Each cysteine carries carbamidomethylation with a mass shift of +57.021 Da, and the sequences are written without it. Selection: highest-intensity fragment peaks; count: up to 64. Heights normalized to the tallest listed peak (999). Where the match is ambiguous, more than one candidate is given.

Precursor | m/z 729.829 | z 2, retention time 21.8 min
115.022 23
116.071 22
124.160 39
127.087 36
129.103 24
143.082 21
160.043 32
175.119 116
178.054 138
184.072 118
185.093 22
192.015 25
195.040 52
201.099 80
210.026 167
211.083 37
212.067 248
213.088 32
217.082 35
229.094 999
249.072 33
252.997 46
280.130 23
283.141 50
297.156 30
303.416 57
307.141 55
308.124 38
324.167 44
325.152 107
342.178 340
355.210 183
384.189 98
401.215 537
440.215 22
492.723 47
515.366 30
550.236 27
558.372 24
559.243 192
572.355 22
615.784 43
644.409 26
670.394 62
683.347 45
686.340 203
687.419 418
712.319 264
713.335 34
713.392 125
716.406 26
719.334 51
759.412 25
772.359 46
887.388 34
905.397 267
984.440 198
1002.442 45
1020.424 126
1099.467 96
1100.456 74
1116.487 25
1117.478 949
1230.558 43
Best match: NNLPDGENRVTDD
Estimated probability: 0.99
Modifications: none
Monoisotopic mass: 1457.6383 Da
Share of listed intensity explained: 52%
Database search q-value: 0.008
Protein: Urea ABC transporter, urea binding protein UrtA (urtA, A0A0S4KYR4)
Residues: 340-352
Organism: Candidatus Nitrospira
Observed mass: 1457.643 Da
Order not fixed by the main ion series: G6-E7, N8-T11
Matched peaks:
b2+	229.094
y10+	1117.478
b3+	342.178
y8+	905.397
b2-NH3+	212.067
y10++	559.243
y9+	1020.424
b3-NH3+	325.152
y10-H2O+	1099.467
a2+	201.099
y10-NH3+	1100.456
y6+	719.334
b3-H2O+	324.167
y11+	1230.558
y11++	615.784
b2-H2O+	211.083
int(TD)	217.082
y8-H2O+	887.388
y2+	249.072
int(PD)	213.088
y10-H2O++	550.236
int(PD-CO)	185.093
int(NLPD)	440.215

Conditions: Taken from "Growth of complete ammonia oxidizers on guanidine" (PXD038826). Organism(s): Candidatus Nitrospira inopinata. Protein cleavage by trypsin. Mass spectrometer: Q Exactive HF. Fragmentation method: HCD.